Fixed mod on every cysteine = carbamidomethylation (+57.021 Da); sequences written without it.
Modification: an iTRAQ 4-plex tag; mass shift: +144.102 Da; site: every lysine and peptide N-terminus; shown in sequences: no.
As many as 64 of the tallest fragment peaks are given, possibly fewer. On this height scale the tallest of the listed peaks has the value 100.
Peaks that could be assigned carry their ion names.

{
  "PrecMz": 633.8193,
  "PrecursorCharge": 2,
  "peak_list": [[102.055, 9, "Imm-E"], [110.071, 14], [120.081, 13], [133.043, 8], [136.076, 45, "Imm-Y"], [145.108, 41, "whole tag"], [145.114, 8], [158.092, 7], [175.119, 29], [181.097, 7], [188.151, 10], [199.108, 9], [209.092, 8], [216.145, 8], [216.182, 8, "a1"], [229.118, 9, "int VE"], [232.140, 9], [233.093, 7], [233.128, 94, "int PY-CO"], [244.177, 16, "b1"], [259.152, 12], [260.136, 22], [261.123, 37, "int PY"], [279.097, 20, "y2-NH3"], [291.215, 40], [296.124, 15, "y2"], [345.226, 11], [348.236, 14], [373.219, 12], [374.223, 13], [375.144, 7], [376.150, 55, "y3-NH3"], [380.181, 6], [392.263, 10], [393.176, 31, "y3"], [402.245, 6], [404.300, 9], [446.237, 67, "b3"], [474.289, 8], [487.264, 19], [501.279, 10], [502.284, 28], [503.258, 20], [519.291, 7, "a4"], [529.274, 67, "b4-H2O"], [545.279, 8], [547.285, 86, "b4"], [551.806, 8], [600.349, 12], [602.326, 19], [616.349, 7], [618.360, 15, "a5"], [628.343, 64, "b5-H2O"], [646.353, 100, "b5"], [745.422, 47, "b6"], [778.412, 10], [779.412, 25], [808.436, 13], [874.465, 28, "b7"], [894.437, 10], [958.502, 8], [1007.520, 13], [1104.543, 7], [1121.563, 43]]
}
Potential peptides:
1. VSDTVVEPYN (prob. 0.99)
Theoretical neutral mass: 1265.6261 Da | Precursor mass error: -1.6 ppm | Backbone bonds with an ion: 7 of 9 | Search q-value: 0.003 | Cleavage: one end was not made by the enzyme | Order not shown by the fragments: S2-D3, Y9-N10

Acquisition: Sampled organism(s): Mus musculus. Sample conditions: material: sperm; itraq mix: Cmtm4 knockout and wild type. Enzyme used for proteolysis: trypsin. MS instrument: Q Exactive.